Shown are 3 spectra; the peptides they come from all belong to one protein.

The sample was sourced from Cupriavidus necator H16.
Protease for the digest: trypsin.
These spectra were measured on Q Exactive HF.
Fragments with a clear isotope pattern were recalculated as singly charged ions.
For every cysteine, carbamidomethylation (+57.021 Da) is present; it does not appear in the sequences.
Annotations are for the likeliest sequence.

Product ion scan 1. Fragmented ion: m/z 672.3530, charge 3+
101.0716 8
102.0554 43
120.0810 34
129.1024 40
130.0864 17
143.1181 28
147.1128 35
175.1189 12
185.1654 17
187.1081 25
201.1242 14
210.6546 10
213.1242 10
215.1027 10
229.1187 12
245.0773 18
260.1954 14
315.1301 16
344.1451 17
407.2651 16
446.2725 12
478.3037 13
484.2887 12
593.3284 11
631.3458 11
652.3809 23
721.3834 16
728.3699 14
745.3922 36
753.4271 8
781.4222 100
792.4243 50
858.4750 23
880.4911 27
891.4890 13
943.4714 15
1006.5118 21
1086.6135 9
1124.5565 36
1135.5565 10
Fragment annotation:
147.1128 y1+ +K
260.1954 y2+ +I
407.2651 y3+ +F
478.3037 y4+ +A
593.3284 y5+ +D
721.3834 y6+ +Q
792.4243 y7+ +A
891.4890 y8+ +V
1006.5118 y9+ +D
1135.5565 y10+ +E
484.2887 b4+
652.3809 b6+ +PA
781.4222 b7+ +E
880.4911 b8+ +V
1124.5565 b10+ +ED
129.1024 y1-H2O+
130.0864 y1-NH3+
185.1654 a2+
753.4271 a7+
187.1081 internal DV-CO
201.1242 internal EV-CO
215.1027 internal DV
229.1187 internal EV
245.0773 internal ED
315.1301 internal AQD
344.1451 internal VED
101.0716 Imm-Q
102.0554 Imm-E
120.0810 Imm-F
Leading candidate: LVRDPAEVEDVAQDAFIK
Posterior probability: 0.99

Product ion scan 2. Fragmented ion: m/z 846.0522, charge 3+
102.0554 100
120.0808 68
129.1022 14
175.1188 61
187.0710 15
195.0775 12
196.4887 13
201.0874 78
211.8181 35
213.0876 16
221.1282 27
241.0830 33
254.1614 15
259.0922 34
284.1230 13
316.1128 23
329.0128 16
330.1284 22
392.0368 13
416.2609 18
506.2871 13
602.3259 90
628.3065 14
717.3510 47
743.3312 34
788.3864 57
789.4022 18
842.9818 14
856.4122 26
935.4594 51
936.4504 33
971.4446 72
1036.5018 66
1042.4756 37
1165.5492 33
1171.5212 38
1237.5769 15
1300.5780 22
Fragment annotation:
175.1188 y1+ +R
416.2609 y3+ +QL
602.3259 y5+ +GE
717.3510 y6+ +D
788.3864 y7+ +A
935.4594 y8+ +F
1036.5018 y9+ +T
1165.5492 y10+ +E
254.1614 b2+ +RP
628.3065 b6+
743.3312 b7+ +D
856.4122 b8+ +I
971.4446 b9+ +D
1042.4756 b10+ +A
1171.5212 b11+ +E
1300.5780 b12+ +E
187.0710 internal DA
201.0874 internal EA
241.0830 internal EE-H2O
259.0922 internal EE
316.1128 internal DAE
330.1284 internal AEE
102.0554 Imm-E
120.0808 Imm-F
Leading candidate: RPEASSDIDAEEAETFADGEQLR
Posterior probability: 0.99

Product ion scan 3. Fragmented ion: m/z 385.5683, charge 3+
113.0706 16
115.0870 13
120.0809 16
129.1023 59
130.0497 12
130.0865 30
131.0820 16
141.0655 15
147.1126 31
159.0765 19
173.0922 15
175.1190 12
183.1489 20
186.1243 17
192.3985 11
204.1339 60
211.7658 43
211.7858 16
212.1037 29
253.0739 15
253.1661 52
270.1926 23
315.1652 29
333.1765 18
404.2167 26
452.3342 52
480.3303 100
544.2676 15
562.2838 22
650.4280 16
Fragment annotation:
147.1126 y1+ +K
204.1339 y2+ +G
333.1765 y3+ +E
404.2167 y4+ +A
562.2838 y6+ +GT
270.1926 b2+ +LR
480.3303 b4+ +PL
650.4280 b6+ +LG
129.1023 y1-H2O+
130.0865 y1-NH3+
186.1243 y2-H2O+
315.1652 y3-H2O+
544.2676 y6-H2O+
253.1661 b2-NH3+
175.1190 b3-H2O++
452.3342 a4+
131.0820 internal GT-CO
141.0655 internal GT-H2O
159.0765 internal GT
173.0922 internal TA
Leading candidate: LRPLLGTAEGK
Posterior probability: 0.99

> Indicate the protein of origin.
RNA polymerase sigma factor (rpoE1, Q0K8M5).

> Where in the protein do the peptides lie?
LVRDPAEVEDVAQDAFIK (40-57), RPEASSDIDAEEAETFADGEQLR (93-115), LRPLLGTAEGK (187-197).

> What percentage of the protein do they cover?
26%, that is 52 of 199 residues.